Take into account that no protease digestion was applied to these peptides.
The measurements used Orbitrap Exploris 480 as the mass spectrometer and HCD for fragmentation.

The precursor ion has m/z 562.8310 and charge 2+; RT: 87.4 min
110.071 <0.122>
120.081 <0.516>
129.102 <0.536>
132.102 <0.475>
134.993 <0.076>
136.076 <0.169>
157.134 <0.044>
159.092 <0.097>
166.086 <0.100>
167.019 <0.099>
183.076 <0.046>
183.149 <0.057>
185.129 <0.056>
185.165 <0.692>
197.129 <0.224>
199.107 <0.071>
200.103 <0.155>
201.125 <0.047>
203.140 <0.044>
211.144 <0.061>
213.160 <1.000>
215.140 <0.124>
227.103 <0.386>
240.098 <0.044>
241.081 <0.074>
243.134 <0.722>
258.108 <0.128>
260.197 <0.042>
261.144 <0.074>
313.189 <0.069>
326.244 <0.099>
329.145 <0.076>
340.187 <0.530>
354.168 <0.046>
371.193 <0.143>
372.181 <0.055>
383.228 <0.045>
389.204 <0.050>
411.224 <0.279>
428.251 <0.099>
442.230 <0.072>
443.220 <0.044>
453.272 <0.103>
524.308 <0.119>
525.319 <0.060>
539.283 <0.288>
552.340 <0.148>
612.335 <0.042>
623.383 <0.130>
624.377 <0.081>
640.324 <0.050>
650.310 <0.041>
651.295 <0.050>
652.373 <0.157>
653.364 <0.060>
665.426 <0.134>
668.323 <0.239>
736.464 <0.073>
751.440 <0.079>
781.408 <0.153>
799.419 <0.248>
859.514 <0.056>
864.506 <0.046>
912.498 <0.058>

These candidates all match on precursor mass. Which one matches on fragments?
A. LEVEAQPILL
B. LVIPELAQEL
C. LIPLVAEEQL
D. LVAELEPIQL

It is B, LVIPELAQEL. Compare the matched b and y ions: 2 for A, 11 for B, 3 for C and 3 for D.

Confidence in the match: firm, 99%
Peak labels:
| m/z | ion |
|---|---|
| 132.10 | y1 |
| 261.14 | y2 |
| 389.20 | y3 |
| 799.42 | y7 |
| 912.50 | y8 |
| 213.16 | b2 |
| 326.24 | b3 |
| 552.34 | b5 |
| 665.43 | b6 |
| 736.46 | b7 |
| 864.51 | b8 |
| 243.13 | y2-H2O |
| 371.19 | y3-H2O |
| 372.18 | y3-NH3 |
| 442.23 | y4-H2O |
| 443.22 | y4-NH3 |
| 781.41 | y7-H2O |
| 185.17 | a2 |
| 157.13 | int(LA-CO) |
| 183.15 | int(IP-CO) |
| 185.13 | int(LA) |
| 199.11 | int(PE-CO) |
| 200.10 | int(AQ) |
| 211.14 | int(IP) |
| 227.10 | int(PE) |
| 240.10 | int(QE-H2O) |
| 258.11 | int(QE) |
| 313.19 | int(LAQ) |
| 329.15 | int(AQE) |
| 340.19 | int(IPE) |
| 411.22 | int(PELA) |
| 453.27 | int(IPEL) |
| 539.28 | int(PELAQ) |
| 668.32 | int(PELAQE) |